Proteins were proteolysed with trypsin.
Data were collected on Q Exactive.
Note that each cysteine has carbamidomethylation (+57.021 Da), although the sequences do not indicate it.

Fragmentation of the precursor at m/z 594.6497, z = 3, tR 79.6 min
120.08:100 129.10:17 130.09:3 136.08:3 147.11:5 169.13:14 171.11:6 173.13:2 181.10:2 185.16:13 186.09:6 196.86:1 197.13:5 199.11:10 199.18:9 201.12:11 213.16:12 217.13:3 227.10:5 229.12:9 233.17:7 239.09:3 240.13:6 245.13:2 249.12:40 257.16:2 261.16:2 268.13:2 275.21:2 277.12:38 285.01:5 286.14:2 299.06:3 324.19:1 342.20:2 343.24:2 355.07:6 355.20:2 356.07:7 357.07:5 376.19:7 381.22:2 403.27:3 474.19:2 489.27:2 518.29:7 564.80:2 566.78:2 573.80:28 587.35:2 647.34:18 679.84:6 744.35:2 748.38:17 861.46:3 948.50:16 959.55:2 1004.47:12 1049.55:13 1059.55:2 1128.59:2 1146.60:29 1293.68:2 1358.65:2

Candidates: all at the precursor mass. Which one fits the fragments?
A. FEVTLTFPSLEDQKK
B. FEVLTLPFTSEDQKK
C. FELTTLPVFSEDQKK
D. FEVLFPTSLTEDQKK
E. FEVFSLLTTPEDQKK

(D)
b and y ions that find a matching peak: 7 for A, 9 for B, 6 for C, 15 for D and 8 for E.

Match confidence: secure, 99%
Assigned peaks:
m/z 120.08: F immonium
m/z 129.10: y1-H2O
m/z 130.09: y1-NH3
m/z 147.11: y1
m/z 171.11: PT-CO internal
m/z 173.13: SL-CO internal
m/z 181.10: PT-H2O internal
m/z 185.16: VL-CO internal
m/z 199.11: PT internal
m/z 201.12: SL internal
m/z 213.16: VL internal
m/z 217.13: FP-CO internal
m/z 229.12: EV internal
m/z 233.17: LF-CO internal
m/z 245.13: FP internal
m/z 249.12: a2
m/z 257.16: QK internal
m/z 261.16: LF internal
m/z 268.13: PTS-H2O internal
m/z 275.21: y2
m/z 277.12: b2
m/z 286.14: PTS internal
m/z 324.19: EVL-H2O internal
m/z 342.20: EVL internal
m/z 376.19: b3
m/z 403.27: y3
m/z 489.27: b4
m/z 518.29: y4
m/z 564.80: y10-H2O^2+
m/z 573.80: y10^2+
m/z 647.34: y5
m/z 748.38: y6
m/z 861.46: y7
m/z 948.50: y8
m/z 1049.55: y9
m/z 1128.59: y10-H2O
m/z 1146.60: y10
m/z 1293.68: y11